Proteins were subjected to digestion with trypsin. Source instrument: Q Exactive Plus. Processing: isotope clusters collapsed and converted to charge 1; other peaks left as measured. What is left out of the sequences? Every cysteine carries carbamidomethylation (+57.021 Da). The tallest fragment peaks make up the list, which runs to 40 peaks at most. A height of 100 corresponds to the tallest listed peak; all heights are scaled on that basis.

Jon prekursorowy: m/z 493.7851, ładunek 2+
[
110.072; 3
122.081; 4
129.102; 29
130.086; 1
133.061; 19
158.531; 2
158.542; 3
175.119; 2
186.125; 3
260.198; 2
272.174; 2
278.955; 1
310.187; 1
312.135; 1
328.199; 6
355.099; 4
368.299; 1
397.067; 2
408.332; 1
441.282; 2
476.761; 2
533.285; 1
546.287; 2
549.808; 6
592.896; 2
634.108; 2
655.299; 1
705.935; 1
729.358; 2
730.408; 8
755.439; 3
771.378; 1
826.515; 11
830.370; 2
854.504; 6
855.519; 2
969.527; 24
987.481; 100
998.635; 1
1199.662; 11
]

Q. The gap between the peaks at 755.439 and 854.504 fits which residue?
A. The difference is 99.065, which corresponds to valine (V), residue mass 99.068.

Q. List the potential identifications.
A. AGKALKDAVN
Estimated probability: 99%
Alternatives: none close

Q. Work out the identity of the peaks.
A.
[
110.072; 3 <unassigned>
122.081; 4 <unassigned>
129.102; 29 <unassigned>
130.086; 1 <unassigned>
133.061; 19 <y1>
158.531; 2 <unassigned>
158.542; 3 <unassigned>
175.119; 2 <unassigned>
186.125; 3 <unassigned>
260.198; 2 <unassigned>
272.174; 2 <unassigned>
278.955; 1 <unassigned>
310.187; 1 <b4-H2O>
312.135; 1 <unassigned>
328.199; 6 <b4>
355.099; 4 <unassigned>
368.299; 1 <unassigned>
397.067; 2 <unassigned>
408.332; 1 <unassigned>
441.282; 2 <b5>
476.761; 2 <unassigned>
533.285; 1 <unassigned>
546.287; 2 <y5>
549.808; 6 <unassigned>
592.896; 2 <unassigned>
634.108; 2 <unassigned>
655.299; 1 <unassigned>
705.935; 1 <unassigned>
729.358; 2 <unassigned>
730.408; 8 <y7>
755.439; 3 <b8>
771.378; 1 <unassigned>
826.515; 11 <a9>
830.370; 2 <unassigned>
854.504; 6 <b9>
855.519; 2 <unassigned>
969.527; 24 <unassigned>
987.481; 100 <unassigned>
998.635; 1 <unassigned>
1199.662; 11 <unassigned>
]

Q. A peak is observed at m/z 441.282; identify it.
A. The peak at m/z 441.282 belongs to b5, i.e. the first 5 residues (AGKAL), charge 1+.

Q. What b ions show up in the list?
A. b4, b5, b8 and b9.

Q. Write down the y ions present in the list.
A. y1, y5 and y7.